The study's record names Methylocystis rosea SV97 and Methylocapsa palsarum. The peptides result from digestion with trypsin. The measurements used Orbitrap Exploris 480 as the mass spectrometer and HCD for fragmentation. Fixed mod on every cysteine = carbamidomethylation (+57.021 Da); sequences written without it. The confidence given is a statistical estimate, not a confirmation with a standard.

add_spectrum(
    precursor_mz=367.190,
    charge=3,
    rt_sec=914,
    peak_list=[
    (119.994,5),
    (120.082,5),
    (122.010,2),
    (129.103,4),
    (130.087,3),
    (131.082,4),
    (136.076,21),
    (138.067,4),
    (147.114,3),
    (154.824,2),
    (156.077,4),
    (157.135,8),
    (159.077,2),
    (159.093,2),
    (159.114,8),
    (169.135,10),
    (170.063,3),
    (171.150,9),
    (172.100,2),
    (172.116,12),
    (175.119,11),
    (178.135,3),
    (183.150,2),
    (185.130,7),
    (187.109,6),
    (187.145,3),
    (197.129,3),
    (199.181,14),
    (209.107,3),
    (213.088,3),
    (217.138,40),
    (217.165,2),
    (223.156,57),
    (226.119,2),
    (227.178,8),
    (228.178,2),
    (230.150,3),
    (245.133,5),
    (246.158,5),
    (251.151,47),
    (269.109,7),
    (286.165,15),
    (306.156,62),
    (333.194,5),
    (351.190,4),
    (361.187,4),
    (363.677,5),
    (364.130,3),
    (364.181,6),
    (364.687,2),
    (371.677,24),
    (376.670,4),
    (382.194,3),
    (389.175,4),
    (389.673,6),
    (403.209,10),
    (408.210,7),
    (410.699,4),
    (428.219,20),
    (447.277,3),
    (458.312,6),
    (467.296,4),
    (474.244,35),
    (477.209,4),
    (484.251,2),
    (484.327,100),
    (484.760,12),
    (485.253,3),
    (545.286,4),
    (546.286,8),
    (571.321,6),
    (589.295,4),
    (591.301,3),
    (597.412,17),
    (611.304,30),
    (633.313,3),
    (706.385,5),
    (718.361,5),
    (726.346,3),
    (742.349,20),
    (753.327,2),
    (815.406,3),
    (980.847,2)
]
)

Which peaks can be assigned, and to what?
y1 +R 175.12; y3 +NN 403.21; y4 +A 474.24; y5 +H 611.30; y5²⁺ 306.16; y6 +M 742.35; y6²⁺ 371.68; y7²⁺ +L 428.22; y8²⁺ +L 484.76; b2 +ML 245.13; a2 217.14; precursor-H2O³⁺ 361.19; LMH internal 382.19

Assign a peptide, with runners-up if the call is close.
1. MLLMHANNR, very high

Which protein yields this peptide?
Elongation factor G (fusA, A0A3G8M7C7, Methylocystis rosea), residues 355 to 363 (not unique: other genes encoding it, 1).

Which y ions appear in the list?
y1, y3, y4, y5, y6, y7 and y8.

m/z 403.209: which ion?
Identity of m/z 403.209: y3 - the last 3 residues (NNR), charge 1+.

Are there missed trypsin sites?
No missed sites.